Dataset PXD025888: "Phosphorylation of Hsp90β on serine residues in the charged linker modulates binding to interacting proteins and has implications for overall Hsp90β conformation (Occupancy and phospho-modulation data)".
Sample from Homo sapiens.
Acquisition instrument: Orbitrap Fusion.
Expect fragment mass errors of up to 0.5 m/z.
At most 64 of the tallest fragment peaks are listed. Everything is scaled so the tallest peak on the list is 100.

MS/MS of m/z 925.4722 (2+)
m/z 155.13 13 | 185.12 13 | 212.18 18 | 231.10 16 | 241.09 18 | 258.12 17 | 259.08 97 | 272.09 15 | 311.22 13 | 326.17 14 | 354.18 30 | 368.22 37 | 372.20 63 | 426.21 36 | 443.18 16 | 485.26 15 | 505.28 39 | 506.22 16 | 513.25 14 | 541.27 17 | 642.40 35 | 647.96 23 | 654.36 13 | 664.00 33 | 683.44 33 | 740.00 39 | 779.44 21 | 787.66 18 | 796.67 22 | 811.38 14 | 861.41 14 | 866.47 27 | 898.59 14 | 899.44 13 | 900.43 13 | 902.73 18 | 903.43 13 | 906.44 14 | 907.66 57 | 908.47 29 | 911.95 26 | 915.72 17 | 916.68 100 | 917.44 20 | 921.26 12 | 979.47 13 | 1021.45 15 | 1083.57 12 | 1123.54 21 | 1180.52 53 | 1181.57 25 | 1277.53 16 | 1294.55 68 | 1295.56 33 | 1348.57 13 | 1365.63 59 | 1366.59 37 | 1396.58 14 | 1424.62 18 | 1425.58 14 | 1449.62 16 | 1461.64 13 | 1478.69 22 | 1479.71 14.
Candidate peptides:
#1 EEILANGGSLSHHHGVGK[+8.0142] (prob. 99%)
Mods: a heavy SILAC label on K18; Calculated monoisotopic mass: 1848.9322 Da; Intensity explained: 63%; Bond coverage: 16 of 17; Measured neutral mass: 1848.930 Da
Assigned peaks:
mz,ion
155.13,y1
212.18,y2
311.22,y3
368.22,y4
505.28,y5
642.40,y6
779.44,y7
866.47,y8
979.47,y9
1123.54,y11
1180.52,y12
1294.55,y13
647.96,y13 2+
1365.63,y14
683.44,y14 2+
1478.69,y15
740.00,y15 2+
796.67,y16 2+
861.41,y17 2+
259.08,b2
372.20,b3
485.26,b4
241.09,b2-H2O
354.18,b3-H2O
231.10,a2
916.68,prec-H2O 2+
506.22,y5 M+1
1181.57,y12 M+1
1295.56,y13 M+1
1366.59,y14 M+1
1479.71,y15 M+1